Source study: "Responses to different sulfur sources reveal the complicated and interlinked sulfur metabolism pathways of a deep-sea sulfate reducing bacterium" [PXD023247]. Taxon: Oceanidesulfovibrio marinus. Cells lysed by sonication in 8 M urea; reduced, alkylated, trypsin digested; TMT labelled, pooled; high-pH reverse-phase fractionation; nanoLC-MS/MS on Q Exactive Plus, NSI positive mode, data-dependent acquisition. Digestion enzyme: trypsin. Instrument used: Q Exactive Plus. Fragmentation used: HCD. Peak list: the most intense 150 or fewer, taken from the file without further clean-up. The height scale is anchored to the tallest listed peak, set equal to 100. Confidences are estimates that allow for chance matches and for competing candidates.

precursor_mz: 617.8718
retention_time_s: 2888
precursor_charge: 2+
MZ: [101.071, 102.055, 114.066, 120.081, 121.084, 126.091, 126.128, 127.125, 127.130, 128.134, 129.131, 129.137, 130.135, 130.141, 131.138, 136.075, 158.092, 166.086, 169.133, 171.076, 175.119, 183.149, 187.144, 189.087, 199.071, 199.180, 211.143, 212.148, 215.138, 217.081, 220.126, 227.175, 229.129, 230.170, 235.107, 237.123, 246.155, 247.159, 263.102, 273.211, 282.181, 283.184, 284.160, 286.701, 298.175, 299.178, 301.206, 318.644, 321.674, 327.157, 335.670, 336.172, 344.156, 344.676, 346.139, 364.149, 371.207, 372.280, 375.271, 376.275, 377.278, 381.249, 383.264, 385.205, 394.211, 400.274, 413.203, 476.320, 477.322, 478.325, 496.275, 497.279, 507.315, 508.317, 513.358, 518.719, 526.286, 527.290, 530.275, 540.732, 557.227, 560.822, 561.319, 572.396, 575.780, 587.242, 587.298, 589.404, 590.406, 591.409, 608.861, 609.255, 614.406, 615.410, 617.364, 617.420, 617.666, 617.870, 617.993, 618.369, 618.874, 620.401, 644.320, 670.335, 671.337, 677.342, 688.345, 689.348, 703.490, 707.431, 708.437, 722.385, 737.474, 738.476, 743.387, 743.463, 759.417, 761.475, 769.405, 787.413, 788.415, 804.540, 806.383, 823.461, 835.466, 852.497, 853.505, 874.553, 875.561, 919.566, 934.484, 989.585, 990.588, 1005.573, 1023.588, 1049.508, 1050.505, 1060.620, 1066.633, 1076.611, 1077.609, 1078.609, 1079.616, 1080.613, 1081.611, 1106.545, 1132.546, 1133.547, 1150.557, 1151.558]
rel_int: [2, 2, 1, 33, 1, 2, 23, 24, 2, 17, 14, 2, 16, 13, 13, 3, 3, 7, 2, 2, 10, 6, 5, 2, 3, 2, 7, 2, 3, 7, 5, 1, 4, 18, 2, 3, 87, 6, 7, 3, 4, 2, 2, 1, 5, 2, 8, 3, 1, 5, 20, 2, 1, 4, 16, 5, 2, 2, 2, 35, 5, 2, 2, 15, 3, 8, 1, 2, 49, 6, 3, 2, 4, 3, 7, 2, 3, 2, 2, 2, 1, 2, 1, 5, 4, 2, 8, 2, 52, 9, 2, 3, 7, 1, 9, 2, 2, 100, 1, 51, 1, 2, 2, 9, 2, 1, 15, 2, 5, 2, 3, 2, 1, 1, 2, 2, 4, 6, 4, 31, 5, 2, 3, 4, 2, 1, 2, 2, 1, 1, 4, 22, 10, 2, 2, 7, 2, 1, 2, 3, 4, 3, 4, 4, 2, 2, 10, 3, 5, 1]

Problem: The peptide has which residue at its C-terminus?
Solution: Arginine, written R.

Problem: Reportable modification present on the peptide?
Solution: Yes, the following: a TMT 6/10/11-plex tag on the N-terminus.

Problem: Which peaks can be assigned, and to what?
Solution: imm(F) = 120.081; imm(F) M+1 = 121.084; reporter ion = 126.128; reporter ion = 127.125; reporter ion = 127.130; reporter ion = 128.134; reporter ion = 129.131; reporter ion = 129.137; reporter ion = 130.135; reporter ion = 130.141; reporter ion = 131.138; y1-NH3+ = 158.092; y1+ = 175.119; y2-NH3+ = 229.129; cleaved tag = 230.170; y2+ = 246.155; y2+ M+1 = 247.159; a1+ = 273.211; b1+ = 301.206; y3-NH3+ = 344.156; a2+ = 372.280; b2+ = 400.274; b3+ = 513.358; p-H2O++ = 608.861; b4+ = 614.406; b4+ M+1 = 615.410; p++ = 617.870; p++ M+1 = 618.369; p++ M+2 = 618.874; y6+ = 722.385; b5-H2O+ = 743.463; b5+ = 761.475; y7+ = 835.466; b6+ = 874.553; b6+ M+1 = 875.561; b7+ = 989.585; b7+ M+1 = 990.588; b8+ = 1060.620

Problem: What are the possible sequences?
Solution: (tmt)-AVLTFLDAR (0.99)
Probable second peptide in the scan: (tmt)-DNQTVFDTILTK(tmt), charge 3, m/z 618.35; its peaks: y1+ = 376.275; y2+ = 477.322; b3+ = 587.298; y3+ = 590.406; b4+ = 688.345; y4+ = 703.490; b5+ = 787.413; y5+ = 804.540; y6+ = 919.566; b6+ = 934.484; b7+ = 1049.508; y7+ = 1066.633; b8+ = 1150.557